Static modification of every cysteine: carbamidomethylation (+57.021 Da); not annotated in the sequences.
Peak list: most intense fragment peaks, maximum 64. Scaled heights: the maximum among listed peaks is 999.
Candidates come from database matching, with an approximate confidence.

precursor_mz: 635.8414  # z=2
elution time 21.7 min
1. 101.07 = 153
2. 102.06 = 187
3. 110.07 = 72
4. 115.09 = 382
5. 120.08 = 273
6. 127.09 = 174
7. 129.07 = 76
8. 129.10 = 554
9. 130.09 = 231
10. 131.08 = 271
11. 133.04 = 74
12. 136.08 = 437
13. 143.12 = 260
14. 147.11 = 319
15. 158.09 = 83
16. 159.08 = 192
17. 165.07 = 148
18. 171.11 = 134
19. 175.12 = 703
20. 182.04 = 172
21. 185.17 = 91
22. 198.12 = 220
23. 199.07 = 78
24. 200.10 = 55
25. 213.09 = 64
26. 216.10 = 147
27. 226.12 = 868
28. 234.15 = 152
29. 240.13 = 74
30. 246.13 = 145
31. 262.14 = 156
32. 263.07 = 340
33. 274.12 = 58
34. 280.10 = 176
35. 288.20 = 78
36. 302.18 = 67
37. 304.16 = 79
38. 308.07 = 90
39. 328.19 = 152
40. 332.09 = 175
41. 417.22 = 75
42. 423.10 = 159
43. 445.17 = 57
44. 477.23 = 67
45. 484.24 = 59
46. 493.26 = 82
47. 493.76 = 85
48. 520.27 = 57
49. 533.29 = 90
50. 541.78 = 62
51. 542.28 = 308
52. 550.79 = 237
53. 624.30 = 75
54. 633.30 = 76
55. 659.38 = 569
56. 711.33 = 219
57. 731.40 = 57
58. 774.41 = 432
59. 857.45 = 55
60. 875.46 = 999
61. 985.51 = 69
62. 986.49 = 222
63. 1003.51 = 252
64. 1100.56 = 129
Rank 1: AVPQTDGSVQIR, probability 99%
Modified residues: none
Formula: C53H91N17O19
Calculated mass: 1269.6677 Da
Error: +0.4 ppm
Intensity explained: 39%
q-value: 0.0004
Protein's organism: Phaeodactylum tricornutum
Measured neutral mass: 1269.668 Da
Fragment matches: 875.46 [y8], 175.12 [y1], 659.38 [y6], 774.41 [y7], 542.28 [y10-NH3^2], 143.12 [a2], 1003.51 [y9], 550.79 [y10^2], 986.49 [y9-NH3], 101.07 [imm Q], 171.11 [b2], 1100.56 [y10], 493.76 [y9-H2O^2 M+1], 158.09 [y1-NH3], 493.26 [y9-H2O^2], 288.20 [y2], 985.51 [y9-H2O], 541.78 [y10-H2O^2], 857.45 [y8-H2O]

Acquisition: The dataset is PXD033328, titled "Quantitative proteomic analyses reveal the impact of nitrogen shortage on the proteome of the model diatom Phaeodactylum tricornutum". Taxonomy: Phaeodactylum tricornutum. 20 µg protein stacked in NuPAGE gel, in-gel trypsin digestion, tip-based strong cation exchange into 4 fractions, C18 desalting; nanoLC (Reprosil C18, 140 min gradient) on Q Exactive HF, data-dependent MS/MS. Sample details: strain: Pt1 CCMP2561; material: cells; time: 7 days. Protease used: trypsin. Peptides were fragmented with HCD and the spectra were recorded on Q Exactive HF.